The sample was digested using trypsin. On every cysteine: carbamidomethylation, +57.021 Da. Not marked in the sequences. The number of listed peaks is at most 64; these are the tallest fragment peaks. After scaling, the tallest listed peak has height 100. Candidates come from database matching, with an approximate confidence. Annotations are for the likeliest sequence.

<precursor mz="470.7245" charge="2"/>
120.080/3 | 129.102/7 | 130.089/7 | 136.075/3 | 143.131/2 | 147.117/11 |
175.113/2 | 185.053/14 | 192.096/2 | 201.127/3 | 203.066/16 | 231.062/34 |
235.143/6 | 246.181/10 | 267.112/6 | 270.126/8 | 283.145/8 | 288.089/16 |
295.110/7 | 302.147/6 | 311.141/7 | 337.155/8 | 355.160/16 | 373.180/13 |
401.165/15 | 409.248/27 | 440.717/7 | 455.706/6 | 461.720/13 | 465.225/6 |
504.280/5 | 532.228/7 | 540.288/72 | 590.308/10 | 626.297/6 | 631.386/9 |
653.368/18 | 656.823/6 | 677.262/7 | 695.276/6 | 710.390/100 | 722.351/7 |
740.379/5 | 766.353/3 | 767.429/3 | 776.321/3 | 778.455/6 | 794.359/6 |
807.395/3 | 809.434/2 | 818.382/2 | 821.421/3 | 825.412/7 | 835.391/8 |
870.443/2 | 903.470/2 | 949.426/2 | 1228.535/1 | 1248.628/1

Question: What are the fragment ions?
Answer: 246.181 -> y2 +VK, 409.248 -> y3 +Y, 540.288 -> y4 +M, 653.368 -> y5 +L, 710.390 -> y6 +G, 825.412 -> y7 +D, 231.062 -> b2 +DD, 401.165 -> b4 +GL, 695.276 -> b6 +MY, 129.102 -> y1-H2O, 130.089 -> y1-NH3, 807.395 -> y7-H2O, 677.262 -> b6-H2O, 776.321 -> b7-H2O, 203.066 -> a2, 461.720 -> parent-H2O(2+), 295.110 -> internal MY, 136.075 -> imm Y

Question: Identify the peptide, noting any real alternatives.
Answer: DDGLMYVK, near certain

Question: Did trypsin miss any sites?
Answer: None.